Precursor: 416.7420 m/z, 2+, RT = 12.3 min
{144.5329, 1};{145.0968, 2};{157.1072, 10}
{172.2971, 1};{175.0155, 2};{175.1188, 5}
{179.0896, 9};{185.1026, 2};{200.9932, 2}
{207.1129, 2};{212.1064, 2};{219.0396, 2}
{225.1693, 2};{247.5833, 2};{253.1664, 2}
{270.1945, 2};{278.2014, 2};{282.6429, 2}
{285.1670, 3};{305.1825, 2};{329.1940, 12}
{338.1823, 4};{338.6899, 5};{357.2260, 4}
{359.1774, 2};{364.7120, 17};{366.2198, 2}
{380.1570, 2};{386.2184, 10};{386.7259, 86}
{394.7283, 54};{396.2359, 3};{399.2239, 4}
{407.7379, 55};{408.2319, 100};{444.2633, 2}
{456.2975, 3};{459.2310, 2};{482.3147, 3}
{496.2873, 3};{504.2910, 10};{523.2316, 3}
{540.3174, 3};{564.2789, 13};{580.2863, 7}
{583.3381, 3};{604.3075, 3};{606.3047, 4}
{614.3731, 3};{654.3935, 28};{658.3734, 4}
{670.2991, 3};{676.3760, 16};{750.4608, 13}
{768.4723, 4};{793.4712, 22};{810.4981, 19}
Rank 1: RLYAPGR
Conf.: 80%
Neutral mass: 831.469 Da
Explained peaks: 157.1072 (y1-H2O) | 175.1188 (y1) | 253.1664 (b2-NH3) | 270.1945 (b2) | 329.1940 (y3) | 338.6899 (y6(2+)) | 407.7379 (precursor-H2O(2+)) | 408.2319 (precursor-NH3(2+)) | 504.2910 (b4) | 583.3381 (b5-H2O) | 658.3734 (b6) | 676.3760 (y6)

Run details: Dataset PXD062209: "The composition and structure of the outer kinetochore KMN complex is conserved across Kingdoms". Organism of origin: Arabidopsis thaliana. Recorded for this sample: material: cell suspension culture; extract: GSrhino affinity purification, on-bead digest. Digestion of the proteins employed trypsin. The instrument in this experiment was Q Exactive.